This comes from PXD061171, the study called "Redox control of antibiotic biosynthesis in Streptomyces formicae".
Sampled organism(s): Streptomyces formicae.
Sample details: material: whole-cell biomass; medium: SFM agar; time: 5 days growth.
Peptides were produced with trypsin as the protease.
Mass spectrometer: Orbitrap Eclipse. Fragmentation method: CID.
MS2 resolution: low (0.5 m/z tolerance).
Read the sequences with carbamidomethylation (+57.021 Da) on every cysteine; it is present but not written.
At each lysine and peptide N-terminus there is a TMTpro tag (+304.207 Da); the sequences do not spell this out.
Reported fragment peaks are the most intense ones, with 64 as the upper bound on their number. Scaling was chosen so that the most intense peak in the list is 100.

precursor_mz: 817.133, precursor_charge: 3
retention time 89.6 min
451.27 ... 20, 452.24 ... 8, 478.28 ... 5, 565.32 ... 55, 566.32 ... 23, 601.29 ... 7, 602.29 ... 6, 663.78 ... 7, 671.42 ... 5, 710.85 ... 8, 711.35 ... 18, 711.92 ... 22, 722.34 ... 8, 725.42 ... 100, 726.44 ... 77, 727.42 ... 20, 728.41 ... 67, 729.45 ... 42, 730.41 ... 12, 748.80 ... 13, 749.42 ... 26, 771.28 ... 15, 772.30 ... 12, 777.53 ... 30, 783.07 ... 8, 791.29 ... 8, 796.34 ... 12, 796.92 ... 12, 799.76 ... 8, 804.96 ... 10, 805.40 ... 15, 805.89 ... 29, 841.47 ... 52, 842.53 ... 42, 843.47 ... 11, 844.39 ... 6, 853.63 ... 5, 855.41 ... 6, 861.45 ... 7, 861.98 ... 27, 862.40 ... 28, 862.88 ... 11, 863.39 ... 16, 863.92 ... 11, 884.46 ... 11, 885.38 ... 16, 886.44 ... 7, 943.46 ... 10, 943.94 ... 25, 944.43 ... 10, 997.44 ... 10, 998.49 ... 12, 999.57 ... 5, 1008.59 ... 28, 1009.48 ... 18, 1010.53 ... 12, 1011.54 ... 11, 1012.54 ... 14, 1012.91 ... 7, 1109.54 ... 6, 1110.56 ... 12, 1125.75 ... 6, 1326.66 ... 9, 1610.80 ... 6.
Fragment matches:
* 451.27 = y1 +K
* 565.32 = y2 +N
* 728.41 = y3 +Y
* 841.47 = y4 +L
* 478.28 = y5^2 +I
* 771.28 = y11^2
* 725.42 = b4
* 1008.59 = b7 +PSV
* 1109.54 = b8 +T
* 663.78 = b10^2 +DT
* 748.80 = b12^2 +LG
* 804.96 = b13^2 +I
* 861.98 = b14^2 +L
* 943.46 = b15^2 +Y
* 1610.80 = y12-NH3
* 710.85 = b11-H2O^2
* 452.24 = y1 iso1
* 566.32 = y2 iso1
* 1009.48 = b7 iso1
Match: TYGVPSVTDTLGILYNK
Reliability: very high, 99%
Other candidates: none found
Modified residues: only the fixed ones | Elemental formula: C100[13C]14H183N21[15N]4O33 | Calculated mass: 2448.3761 Da | Intensity explained: 41% | Backbone bonds with an ion: 10 of 16 | Species: Streptomyces formicae | Order taken from the database: T1-V4, P5-S6, D9-T10, L11-G12